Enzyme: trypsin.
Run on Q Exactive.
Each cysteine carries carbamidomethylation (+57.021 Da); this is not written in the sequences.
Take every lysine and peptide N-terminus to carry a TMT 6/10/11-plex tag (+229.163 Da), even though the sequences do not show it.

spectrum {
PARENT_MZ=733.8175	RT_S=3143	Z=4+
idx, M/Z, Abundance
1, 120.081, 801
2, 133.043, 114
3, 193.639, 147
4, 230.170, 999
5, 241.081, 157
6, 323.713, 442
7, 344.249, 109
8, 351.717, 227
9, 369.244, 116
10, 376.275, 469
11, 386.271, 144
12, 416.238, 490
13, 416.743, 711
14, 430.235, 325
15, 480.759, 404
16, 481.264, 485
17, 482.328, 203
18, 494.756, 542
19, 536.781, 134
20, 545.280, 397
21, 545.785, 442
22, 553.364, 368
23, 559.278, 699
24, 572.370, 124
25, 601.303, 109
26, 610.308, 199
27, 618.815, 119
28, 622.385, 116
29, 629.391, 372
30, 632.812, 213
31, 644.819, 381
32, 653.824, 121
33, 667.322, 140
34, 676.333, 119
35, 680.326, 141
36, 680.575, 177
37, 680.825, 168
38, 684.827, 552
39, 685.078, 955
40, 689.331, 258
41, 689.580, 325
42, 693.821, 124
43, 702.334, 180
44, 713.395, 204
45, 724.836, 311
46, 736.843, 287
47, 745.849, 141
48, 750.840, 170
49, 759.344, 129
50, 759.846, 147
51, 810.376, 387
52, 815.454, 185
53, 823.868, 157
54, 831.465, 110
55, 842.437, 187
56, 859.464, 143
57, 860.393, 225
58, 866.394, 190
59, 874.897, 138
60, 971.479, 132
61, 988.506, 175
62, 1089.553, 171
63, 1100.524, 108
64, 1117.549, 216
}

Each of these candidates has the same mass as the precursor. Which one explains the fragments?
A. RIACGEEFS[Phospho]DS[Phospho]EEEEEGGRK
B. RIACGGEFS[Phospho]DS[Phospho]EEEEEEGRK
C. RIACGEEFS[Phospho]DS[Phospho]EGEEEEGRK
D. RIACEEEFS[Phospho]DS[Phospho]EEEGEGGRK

D, peptide RIACEEEFS[Phospho]DS[Phospho]EEEGEGGRK.

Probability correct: 99%
Fragment matches: 230.170 [intact tag]; 120.081 [immonium F]; 416.743 [y6²⁺]; 559.278 [b7²⁺]; 494.756 [b6²⁺]; 481.264 [y7²⁺]; 376.275 [y1]; 545.785 [y8²⁺]; 323.713 [y4²⁺]; 644.819 [y10-H3PO4²⁺]; 629.391 [y4-NH3]; 553.364 [b3-NH3]; 430.235 [b5²⁺]; 724.836 [b10-H3PO4²⁺]; 1117.549 [b7]; 632.812 [b8²⁺]; 713.395 [b4-NH3]; 482.328 [b2-NH3]; 610.308 [y9²⁺]; 842.437 [b5-NH3]; 815.454 [y6-NH3]; 702.334 [y11-H3PO4²⁺]; 988.506 [b6]; 1089.553 [a7]; 193.639 [b1²⁺]; 386.271 [b1]; 859.464 [b5]; 667.322 [b9-H3PO4²⁺]; 536.781 [y8-H2O²⁺]; 971.479 [b6-NH3]; 572.370 [y3-NH3]; 133.043 [immonium C(cam)]; 831.465 [a5]; 601.303 [y9-H2O²⁺]; 1100.524 [b7-NH3]